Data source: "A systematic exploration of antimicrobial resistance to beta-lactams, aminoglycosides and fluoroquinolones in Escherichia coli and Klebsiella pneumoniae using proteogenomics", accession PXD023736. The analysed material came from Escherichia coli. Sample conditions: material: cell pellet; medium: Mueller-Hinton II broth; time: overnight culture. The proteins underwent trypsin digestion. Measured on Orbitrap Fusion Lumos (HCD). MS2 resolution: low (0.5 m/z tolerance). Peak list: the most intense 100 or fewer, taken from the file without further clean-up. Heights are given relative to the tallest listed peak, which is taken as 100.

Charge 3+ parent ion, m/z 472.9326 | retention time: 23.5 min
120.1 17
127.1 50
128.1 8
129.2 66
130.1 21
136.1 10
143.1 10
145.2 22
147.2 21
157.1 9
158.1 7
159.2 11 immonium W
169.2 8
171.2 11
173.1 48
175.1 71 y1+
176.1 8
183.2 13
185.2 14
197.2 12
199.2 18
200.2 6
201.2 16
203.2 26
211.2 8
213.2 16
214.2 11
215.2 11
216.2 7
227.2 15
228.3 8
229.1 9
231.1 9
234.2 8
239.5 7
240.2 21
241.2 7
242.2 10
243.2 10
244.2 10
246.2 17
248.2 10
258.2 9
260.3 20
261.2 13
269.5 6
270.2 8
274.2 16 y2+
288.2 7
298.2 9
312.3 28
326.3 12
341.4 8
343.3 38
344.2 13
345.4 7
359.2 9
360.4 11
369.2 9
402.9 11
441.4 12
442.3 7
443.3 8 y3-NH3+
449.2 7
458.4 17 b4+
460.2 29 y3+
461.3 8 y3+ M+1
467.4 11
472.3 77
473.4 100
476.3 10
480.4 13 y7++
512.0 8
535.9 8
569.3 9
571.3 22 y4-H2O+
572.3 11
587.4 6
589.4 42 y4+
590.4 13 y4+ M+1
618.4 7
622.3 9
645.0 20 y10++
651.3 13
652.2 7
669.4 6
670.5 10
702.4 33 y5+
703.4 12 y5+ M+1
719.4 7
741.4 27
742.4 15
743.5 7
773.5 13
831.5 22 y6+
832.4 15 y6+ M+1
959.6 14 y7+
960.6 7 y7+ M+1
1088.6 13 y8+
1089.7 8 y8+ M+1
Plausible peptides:
1. KSIEKELEWVR (confident)
Modifications: none
Chemical formula: C64H105N17O19
Calculated mass: 1415.7773 Da
Mass error: -0.9 ppm
Share of listed intensity explained: 24%
Backbone bonds with an ion: 9 of 10
Organism: Escherichia coli
Precursor neutral mass: 1415.776 Da